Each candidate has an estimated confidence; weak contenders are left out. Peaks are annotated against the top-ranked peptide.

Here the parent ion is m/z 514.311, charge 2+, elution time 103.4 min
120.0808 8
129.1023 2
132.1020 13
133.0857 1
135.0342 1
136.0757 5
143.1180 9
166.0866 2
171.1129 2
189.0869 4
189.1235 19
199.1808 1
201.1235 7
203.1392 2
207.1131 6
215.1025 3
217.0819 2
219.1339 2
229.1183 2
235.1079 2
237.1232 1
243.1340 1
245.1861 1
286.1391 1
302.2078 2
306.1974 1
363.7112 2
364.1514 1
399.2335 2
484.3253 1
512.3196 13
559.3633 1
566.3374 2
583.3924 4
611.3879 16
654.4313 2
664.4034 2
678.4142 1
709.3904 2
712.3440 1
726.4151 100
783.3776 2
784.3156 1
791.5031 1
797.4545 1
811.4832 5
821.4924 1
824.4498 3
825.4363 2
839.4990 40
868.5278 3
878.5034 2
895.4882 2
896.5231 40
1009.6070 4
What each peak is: b6+ = 726.4151, b7+ = 839.4990, b8+ = 896.5231, y2+ = 189.1235, b5+ = 611.3879, b4+ = 512.3196, y1+ = 132.1020, internal-DL-CO = 201.1235, a5+ = 583.3924, a8+ = 868.5278, internal-VD = 215.1025, b3+ = 399.2335, internal-DL = 229.1183, b6-NH3+ = 709.3904, b8-H2O+ = 878.5034, y3+ = 302.2078, y2-H2O+ = 171.1129, b6++ = 363.7112, a4+ = 484.3253, internal-DLG = 286.1391, b7-H2O+ = 821.4924, internal-EI = 243.1340, b5++ = 306.1974
Peptide candidates: {"REILVDLGL": 0.99}
Modifications: none
Elemental formula: C46H82N12O14
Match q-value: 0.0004
Protein match: Hexokinase HKDC1 (HKDC1, Q2TB90)
Location: 353-361
Taxon: Homo sapiens
Residues the ladder does not order: R1-I3

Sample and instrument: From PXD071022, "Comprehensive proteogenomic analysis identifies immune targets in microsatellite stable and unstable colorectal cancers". Species: Homo sapiens. Recorded for this sample: material: primary tumor tissue (large intestine); clinical group: colorectal adenocarcinoma; extract: HLA class I peptides (W6/32 immunoprecipitation). Note that the peptides were measured with no protease digestion. The measurements were made on Orbitrap Ascend.